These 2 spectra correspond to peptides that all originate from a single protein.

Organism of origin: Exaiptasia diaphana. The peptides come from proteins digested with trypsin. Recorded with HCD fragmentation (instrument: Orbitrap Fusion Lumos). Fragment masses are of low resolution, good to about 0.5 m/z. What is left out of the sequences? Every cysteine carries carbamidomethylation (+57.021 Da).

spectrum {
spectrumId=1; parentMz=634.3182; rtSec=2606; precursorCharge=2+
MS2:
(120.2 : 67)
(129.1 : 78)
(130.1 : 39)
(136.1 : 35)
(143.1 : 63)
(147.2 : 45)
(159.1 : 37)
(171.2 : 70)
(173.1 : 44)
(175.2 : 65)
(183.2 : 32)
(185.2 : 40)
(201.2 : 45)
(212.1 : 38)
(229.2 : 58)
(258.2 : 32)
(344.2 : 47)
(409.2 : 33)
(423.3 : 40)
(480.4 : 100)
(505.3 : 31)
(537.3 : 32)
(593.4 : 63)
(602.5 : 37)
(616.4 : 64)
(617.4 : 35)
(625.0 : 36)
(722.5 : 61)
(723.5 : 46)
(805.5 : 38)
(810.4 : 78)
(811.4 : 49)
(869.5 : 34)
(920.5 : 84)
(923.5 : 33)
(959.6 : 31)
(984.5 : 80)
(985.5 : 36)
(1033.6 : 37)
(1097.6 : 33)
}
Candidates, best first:
1. VALDM(+15.99)EIAAYR | 0.99
Interpreted peaks:
mz,ion
136.1,imm(Y)
143.1,a2
171.2,b2
175.2,y1
409.2,y3
480.4,y4
593.4,y5
722.5,y6
869.5,y7
984.5,y8
985.5,y8 13C
1097.6,y9

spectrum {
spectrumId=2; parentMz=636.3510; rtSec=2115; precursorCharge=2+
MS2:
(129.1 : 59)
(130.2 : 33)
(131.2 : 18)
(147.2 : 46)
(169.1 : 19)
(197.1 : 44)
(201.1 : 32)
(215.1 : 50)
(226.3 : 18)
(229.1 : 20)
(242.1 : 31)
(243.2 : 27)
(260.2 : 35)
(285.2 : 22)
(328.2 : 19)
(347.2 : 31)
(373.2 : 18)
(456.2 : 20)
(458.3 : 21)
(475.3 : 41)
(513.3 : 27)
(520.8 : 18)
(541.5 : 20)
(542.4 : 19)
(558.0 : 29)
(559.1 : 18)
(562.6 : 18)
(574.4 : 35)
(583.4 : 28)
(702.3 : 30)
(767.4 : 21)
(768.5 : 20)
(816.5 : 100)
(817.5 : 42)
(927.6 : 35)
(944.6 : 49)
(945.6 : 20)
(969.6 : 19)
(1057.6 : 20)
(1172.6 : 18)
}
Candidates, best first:
1. VDLQNQVQSLK | 0.99
Interpreted peaks:
mz,ion
129.1,y1-H2O
147.2,y1
197.1,b2-H2O
215.1,b2
242.1,y2-H2O
260.2,y2
328.2,b3
347.2,y3
456.2,b4
458.3,y4-NH3
475.3,y4
574.4,y5
702.3,y6
816.5,y7
817.5,y7 13C
944.6,y8
945.6,y8 13C
1057.6,y9
1172.6,y10

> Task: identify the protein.
Lamin (A0A913XHC1).

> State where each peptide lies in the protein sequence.
VDLQNQVQSLK (197-207), VALDMEIAAYR (376-386).

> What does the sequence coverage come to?
A total of 22 of 574 residues (4%).